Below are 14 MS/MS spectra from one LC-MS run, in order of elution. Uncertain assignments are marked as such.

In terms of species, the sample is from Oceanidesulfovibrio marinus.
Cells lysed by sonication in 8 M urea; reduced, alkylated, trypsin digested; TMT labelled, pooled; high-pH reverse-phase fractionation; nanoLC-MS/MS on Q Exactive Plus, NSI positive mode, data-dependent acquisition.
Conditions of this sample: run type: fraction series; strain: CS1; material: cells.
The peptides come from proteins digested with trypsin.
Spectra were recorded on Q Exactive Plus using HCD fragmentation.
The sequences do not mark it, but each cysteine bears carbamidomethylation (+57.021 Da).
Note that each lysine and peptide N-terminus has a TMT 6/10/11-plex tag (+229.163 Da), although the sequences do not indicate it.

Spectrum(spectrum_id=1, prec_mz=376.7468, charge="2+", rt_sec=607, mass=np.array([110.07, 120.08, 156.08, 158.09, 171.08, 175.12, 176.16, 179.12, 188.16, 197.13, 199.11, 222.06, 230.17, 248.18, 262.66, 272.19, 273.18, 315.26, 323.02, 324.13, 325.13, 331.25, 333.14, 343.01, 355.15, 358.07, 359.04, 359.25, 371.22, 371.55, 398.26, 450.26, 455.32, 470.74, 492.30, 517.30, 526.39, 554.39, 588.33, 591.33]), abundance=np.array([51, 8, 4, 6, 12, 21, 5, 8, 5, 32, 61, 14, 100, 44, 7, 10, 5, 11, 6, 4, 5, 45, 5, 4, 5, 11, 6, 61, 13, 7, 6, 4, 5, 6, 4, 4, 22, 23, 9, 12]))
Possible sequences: no reliable match

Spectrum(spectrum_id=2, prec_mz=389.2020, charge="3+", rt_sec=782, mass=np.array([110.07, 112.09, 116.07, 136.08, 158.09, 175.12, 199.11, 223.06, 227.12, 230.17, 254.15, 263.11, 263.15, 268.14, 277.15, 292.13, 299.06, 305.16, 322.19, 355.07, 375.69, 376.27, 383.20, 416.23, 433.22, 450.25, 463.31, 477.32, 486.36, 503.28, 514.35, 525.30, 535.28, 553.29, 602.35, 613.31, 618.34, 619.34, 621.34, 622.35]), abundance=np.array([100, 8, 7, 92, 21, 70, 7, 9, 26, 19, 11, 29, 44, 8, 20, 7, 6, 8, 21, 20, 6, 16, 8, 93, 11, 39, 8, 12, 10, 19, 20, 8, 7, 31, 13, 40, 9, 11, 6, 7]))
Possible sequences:
* EMPEQFR (low, 55%)
* none of these (low, 45%)
Fragment ions: y1 (175.12), y3 (450.25), y2 (322.19), y1-17 (158.09), tag ion (230.17), y3-17 (433.22), p-18(3+) (383.20), immonium R-17 (112.09), y2-17 (305.16)

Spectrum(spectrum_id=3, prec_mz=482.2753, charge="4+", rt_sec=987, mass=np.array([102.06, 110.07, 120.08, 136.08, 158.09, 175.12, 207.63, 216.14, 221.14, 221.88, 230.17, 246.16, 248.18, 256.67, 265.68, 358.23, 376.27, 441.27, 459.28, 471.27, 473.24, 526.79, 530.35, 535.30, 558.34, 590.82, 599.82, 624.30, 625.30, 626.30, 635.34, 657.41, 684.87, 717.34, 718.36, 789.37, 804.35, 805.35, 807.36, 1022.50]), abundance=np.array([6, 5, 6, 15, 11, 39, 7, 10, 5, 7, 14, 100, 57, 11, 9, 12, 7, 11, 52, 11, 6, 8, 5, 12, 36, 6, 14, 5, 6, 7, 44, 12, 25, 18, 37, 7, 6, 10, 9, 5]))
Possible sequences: unassigned

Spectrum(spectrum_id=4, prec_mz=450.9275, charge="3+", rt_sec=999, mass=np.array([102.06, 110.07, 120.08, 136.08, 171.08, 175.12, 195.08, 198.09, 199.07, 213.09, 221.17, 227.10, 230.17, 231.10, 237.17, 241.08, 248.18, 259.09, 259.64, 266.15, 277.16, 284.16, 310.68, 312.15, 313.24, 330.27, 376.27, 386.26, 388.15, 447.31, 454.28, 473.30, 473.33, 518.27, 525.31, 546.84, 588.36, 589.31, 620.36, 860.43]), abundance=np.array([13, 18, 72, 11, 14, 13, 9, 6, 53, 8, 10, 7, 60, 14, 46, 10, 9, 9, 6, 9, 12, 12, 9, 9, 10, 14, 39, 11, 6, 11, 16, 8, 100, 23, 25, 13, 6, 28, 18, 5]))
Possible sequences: none found

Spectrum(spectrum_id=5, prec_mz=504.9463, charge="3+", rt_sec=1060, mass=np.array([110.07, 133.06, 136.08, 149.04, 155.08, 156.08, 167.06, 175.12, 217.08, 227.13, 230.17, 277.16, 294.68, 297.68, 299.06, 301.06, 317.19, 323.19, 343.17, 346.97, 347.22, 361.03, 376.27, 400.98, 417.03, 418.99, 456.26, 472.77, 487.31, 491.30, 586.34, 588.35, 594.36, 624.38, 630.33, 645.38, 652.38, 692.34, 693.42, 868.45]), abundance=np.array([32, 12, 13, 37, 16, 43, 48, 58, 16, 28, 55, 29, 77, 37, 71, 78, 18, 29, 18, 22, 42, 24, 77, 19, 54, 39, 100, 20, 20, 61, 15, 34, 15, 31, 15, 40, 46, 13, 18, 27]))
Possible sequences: no confident match

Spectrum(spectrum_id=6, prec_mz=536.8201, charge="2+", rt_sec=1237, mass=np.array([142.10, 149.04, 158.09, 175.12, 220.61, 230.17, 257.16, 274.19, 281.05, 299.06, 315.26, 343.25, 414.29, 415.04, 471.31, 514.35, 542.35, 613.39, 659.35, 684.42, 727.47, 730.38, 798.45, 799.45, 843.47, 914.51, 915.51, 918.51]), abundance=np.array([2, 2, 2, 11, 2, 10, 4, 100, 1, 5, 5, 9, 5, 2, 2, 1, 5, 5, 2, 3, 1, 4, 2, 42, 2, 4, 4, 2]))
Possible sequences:
* LAGAAADVR (high, 99%)
Fragment ions: y2 (274.19), b7 (799.45), y1 (175.12), tag ion (230.17), b1 (343.25), b2 (414.29), b5 (613.39), b4 (542.35), a1 (315.26), y2-17 (257.16), y8 (730.38), b6 (684.42), y1-17 (158.09), b3 (471.31), y7 (659.35), a4 (514.35)

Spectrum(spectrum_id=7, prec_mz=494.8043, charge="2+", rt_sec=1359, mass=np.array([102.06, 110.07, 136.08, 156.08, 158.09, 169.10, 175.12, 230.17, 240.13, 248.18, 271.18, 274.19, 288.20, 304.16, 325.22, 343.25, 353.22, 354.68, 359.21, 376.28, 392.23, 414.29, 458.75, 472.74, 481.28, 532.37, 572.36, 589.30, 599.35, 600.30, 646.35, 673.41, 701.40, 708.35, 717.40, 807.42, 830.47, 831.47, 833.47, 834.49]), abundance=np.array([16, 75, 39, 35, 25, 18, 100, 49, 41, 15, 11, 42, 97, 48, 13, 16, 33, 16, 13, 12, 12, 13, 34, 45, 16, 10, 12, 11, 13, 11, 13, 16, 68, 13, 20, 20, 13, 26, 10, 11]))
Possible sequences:
* LATGELR (medium, 80%)
* none of these (very low, 20%)
Fragment ions: y1 (175.12), y2 (288.20), b5 (701.40), tag ion (230.17), y1-17 (158.09), a5 (673.41), b1 (343.25), immonium E (102.06), y6 (646.35), b2 (414.29), b4 (572.36), y2-17 (271.18)

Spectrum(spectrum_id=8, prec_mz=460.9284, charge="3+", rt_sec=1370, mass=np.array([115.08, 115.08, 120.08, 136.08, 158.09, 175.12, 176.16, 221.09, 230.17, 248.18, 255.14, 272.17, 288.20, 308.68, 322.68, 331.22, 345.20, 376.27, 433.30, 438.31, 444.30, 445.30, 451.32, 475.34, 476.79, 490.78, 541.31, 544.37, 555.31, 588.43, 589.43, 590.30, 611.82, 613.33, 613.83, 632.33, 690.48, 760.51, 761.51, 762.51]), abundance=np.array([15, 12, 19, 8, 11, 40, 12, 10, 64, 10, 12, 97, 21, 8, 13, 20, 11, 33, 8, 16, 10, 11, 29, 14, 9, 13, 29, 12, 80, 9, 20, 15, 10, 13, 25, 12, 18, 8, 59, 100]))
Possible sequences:
* DMKFEPR (medium, 70%)
* none of these (very low, 30%)
Fragment ions: y2 (272.17), b5(2+) (555.31), tag ion (230.17), y1 (175.12), immonium F (120.08), b4(2+) (490.78), y2-17 (255.14), b1 (345.20), y1-17 (158.09)

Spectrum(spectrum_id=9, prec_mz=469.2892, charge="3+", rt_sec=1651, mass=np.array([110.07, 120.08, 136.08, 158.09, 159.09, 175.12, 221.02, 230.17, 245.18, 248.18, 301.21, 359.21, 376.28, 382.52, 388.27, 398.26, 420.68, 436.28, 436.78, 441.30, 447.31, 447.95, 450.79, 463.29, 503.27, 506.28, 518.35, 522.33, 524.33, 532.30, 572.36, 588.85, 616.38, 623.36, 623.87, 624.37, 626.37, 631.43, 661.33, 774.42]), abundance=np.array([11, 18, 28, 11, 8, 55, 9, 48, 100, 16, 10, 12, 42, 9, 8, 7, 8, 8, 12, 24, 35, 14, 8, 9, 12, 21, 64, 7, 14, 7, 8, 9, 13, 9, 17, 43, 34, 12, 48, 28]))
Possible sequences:
* EFPASLKR (very low, 20%)
* SESQLIAAK isolated at M+1 (very low, 20%)
* none of these (low, 60%)
Fragment ions for the first candidate: y1 (175.12), tag ion (230.17), b2 (506.28), immonium F (120.08), y7(2+) (524.33), b7(2+) (616.38), b1 (359.21), y1-17 (158.09), p-18(3+) (463.29), y6(2+) (450.79)

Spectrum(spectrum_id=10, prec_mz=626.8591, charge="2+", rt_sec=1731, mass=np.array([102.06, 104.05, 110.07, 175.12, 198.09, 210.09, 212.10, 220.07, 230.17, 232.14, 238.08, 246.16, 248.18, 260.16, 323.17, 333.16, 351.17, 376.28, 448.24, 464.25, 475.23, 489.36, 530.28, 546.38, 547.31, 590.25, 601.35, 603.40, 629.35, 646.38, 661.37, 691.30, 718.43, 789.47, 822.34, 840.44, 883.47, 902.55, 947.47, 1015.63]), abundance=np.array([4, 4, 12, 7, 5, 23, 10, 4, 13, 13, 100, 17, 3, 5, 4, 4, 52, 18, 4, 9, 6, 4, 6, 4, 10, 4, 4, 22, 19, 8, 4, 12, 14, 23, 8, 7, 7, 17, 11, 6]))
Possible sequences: unidentified

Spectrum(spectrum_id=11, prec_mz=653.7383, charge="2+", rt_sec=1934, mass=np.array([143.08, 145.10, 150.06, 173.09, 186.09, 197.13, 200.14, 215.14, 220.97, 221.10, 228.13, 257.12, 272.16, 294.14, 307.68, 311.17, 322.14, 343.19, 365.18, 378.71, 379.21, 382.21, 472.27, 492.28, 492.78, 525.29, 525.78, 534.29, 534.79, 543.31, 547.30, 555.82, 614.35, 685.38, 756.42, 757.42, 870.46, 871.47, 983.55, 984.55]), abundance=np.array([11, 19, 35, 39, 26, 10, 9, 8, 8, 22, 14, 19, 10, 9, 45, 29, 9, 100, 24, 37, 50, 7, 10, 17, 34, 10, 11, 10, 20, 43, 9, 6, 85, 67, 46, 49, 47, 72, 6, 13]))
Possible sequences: not identified

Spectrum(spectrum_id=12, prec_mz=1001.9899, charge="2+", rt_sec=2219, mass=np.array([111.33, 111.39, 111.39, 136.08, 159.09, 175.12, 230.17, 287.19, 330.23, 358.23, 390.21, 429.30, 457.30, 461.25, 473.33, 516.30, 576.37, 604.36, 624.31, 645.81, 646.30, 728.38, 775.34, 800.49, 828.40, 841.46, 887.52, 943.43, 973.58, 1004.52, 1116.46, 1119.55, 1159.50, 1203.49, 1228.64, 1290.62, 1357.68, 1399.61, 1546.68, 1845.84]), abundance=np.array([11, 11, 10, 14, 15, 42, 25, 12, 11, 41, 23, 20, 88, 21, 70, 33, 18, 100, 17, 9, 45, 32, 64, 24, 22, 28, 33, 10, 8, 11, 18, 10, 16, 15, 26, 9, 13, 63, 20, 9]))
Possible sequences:
* GAVFPVSPEDEPNMER (high, 99%)
Fragment ions: b4 (604.36), b3 (457.30), y6 (775.34), y12 (1399.61), y5 (646.30), y1 (175.12), b2 (358.23), b7 (887.52), b10 (1228.64), tag ion (230.17), b6 (800.49), y13 (1546.68), a3 (429.30), a4 (576.37), y9 (1116.46), y10 (1203.49), b11 (1357.68), b1 (287.19), a2 (330.23)

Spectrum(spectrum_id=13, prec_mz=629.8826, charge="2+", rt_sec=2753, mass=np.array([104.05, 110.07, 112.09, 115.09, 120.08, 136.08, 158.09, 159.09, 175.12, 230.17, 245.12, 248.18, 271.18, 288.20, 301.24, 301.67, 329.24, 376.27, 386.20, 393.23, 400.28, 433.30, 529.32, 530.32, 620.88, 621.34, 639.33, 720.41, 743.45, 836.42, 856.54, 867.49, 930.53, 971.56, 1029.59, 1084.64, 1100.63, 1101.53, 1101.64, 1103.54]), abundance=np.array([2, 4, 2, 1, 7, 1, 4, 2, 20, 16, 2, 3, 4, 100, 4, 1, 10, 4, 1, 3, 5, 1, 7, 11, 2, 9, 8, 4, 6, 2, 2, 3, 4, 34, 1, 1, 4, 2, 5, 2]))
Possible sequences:
* VAETLLDLR (fairly high, 95%)
Fragment ions: y2 (288.20), b7 (971.56), y1 (175.12), tag ion (230.17), b1 (329.24), b3 (529.32), b5 (743.45), b2 (400.28), a1 (301.24), y2-17 (271.18), y8 (930.53), y1-17 (158.09), p-18(2+) (620.88), immonium R-17 (112.09), b8 (1084.64), y3-17 (386.20)

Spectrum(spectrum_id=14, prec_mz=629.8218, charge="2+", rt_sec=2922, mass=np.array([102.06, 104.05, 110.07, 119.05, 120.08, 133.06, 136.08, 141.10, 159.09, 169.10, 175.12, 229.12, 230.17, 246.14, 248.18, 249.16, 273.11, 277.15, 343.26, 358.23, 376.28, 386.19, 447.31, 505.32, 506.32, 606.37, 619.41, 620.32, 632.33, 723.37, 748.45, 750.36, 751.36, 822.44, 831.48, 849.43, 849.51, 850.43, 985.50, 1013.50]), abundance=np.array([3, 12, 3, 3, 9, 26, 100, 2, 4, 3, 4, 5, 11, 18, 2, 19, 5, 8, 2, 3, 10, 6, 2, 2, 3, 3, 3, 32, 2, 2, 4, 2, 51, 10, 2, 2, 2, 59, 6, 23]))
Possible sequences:
* GAFDMVYIN (fairly high, 90%)
Fragment ions: immonium Y (136.08), b6 (850.43), b5 (751.36), b4 (620.32), y1 (133.06), b7 (1013.50), int. YI-28 (249.16), y2 (246.14), immonium M (104.05), tag ion (230.17), a6 (822.44), immonium F (120.08), int. YI (277.15), a7 (985.50), y2-17 (229.12), b2 (358.23), a5 (723.37)